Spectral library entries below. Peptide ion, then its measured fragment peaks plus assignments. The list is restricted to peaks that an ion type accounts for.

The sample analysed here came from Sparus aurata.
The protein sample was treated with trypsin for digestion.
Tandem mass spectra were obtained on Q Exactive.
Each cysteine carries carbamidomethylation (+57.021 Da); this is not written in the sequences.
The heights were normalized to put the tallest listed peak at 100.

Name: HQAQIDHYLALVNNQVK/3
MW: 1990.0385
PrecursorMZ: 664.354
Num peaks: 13
249.10 42 b(2)-NH3
266.12 91 b(2)
366.18 30 internal-IDH
415.70 81 b(7)(2+)
456.22 35 internal-VNNQ
497.23 59 b(8)(2+)
553.77 39 b(9)(2+)
589.29 77 b(10)(2+)
602.32 52 y(5)
645.83 53 b(11)(2+)
693.33 87 b(6)
885.51 100 y(8)
998.60 79 y(9)
Reliability: firm, 99%

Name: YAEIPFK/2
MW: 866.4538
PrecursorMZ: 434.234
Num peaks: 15
70.07 11 imm P
84.08 6 imm K-NH3
86.10 8 imm L/I
120.08 4 imm F
129.10 6 y(1)-H2O
136.08 100 imm Y
147.11 16 y(1)
201.09 5 internal-AE
207.11 28 a(2)
217.13 11 internal-PF-CO
235.11 7 b(2)
245.13 9 internal-PF
294.18 9 y(2)
391.23 29 y(3)
504.32 5 y(4)
Reliability: firm, 98%